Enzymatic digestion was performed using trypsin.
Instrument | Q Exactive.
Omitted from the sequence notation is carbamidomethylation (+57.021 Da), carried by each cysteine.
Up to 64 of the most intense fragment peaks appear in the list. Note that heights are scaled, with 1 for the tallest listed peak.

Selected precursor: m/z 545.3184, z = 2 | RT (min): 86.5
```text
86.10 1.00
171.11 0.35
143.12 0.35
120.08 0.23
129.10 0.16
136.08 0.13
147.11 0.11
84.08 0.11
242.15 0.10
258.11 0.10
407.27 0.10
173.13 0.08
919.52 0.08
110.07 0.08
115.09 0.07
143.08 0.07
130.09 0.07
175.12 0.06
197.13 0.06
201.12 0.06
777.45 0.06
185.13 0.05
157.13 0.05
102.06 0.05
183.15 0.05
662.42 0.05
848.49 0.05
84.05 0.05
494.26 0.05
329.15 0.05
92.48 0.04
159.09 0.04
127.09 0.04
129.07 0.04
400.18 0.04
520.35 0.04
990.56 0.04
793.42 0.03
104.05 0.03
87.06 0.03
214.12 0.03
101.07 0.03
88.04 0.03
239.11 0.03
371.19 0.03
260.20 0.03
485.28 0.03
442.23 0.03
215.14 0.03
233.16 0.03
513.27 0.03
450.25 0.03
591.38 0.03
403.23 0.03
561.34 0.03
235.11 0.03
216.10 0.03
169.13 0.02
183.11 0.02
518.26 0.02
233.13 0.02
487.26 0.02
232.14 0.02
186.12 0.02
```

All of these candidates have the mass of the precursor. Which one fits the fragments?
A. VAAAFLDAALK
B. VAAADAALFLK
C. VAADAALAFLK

The answer is B.

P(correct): 0.99
Labelled peaks: 147.11 y1+ +K | 260.20 y2+ +L | 407.27 y3+ +F | 520.35 y4+ +L | 591.38 y5+ +A | 662.42 y6+ +A | 777.45 y7+ +D | 848.49 y8+ +A | 919.52 y9+ +A | 990.56 y10+ +A | 171.11 b2+ +VA | 242.15 b3+ +A | 129.10 y1-H2O+ | 130.09 y1-NH3+ | 143.12 a2+ | 115.09 int. AA-CO | 143.08 int. AA | 157.13 int. AL-CO | 185.13 int. AL | 214.12 int. AAA | 258.11 int. AAD | 329.15 int. AAAD | 371.19 int. DAAL | 403.23 int. AALF | 84.08 imm. K-NH3 | 86.10 imm. L/I | 88.04 imm. D | 120.08 imm. F